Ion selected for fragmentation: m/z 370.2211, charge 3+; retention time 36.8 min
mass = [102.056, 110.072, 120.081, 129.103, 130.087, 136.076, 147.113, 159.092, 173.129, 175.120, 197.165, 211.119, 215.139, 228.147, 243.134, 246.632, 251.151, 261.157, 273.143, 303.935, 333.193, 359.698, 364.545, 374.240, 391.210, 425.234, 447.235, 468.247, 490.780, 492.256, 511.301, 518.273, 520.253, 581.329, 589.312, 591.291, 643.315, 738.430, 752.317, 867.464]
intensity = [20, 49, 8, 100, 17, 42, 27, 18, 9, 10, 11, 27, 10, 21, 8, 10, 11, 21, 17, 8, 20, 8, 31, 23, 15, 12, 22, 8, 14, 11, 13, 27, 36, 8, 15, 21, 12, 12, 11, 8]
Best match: KIENIHIGGK 0.99
Error: +1.3 ppm; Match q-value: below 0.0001; Source protein: AP-3 complex subunit beta-1 (Ap3b1, Q9Z1T1); Location: 924-933; Protein's organism: Mus musculus; Observed mass: 1107.641 Da; Stretches of unproven order: N4-I5
Peaks accounted for:
129.10 y1-H2O
110.07 imm(H)
364.55 p-NH3 3+
147.11 y1
374.24 y4
261.16 y3
102.06 imm(E)
130.09 y1-NH3
490.78 y9 2+
511.30 y5
425.23 y8-H2O 2+
738.43 y7
359.70 b6-NH3 2+
867.46 y8
468.25 b4-NH3
581.33 b5-NH3

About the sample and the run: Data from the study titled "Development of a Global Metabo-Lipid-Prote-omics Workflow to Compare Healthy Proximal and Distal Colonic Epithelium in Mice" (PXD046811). The biological material was derived from Mus musculus. Recorded for this sample: genotype: wild type; health: healthy. Protease: trypsin. Peptides were fragmented with HCD and the spectra were recorded on Q Exactive HF-X.